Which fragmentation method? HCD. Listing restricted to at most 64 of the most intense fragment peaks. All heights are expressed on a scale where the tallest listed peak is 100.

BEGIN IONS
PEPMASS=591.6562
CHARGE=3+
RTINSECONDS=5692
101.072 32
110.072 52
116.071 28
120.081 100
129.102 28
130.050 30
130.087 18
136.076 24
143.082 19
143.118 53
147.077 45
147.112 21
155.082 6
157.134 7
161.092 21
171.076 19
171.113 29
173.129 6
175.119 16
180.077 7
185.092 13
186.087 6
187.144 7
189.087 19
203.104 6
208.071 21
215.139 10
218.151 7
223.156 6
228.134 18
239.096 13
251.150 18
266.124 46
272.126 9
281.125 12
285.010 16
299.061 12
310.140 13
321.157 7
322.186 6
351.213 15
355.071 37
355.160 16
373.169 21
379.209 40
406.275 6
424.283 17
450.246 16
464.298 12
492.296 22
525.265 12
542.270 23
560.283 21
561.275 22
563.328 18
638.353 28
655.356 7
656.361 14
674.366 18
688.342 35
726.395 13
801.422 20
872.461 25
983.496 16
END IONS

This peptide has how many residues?
Length: 17 residues.

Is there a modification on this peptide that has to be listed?
Negative.

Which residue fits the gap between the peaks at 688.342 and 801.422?
With a residue mass of 113.084, leucine or isoleucine (L/I) matches the gap of 113.080.

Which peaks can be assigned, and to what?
[(147.08, "y1+ +Q"), (310.14, "y2+ +Y"), (560.28, "y4+ +HL"), (688.34, "y6+ +GA"), (801.42, "y7+ +L"), (872.46, "y8+ +A"), (189.09, "b2+ +ST"), (674.37, "b7+"), (130.05, "y1-NH3+"), (542.27, "y4-H2O+"), (983.50, "y9-NH3+"), (171.08, "b2-H2O+"), (272.13, "b3-H2O+"), (373.17, "b4-H2O+"), (656.36, "b7-H2O+"), (161.09, "a2+"), (266.12, "int(GAH)"), (322.19, "int(AHL)"), (379.21, "int(LGAH)"), (101.07, "immonium Q"), (110.07, "immonium H"), (136.08, "immonium Y")]

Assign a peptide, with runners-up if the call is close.
1. STTTIGLVQALGAHLYQ (very strong, 99%)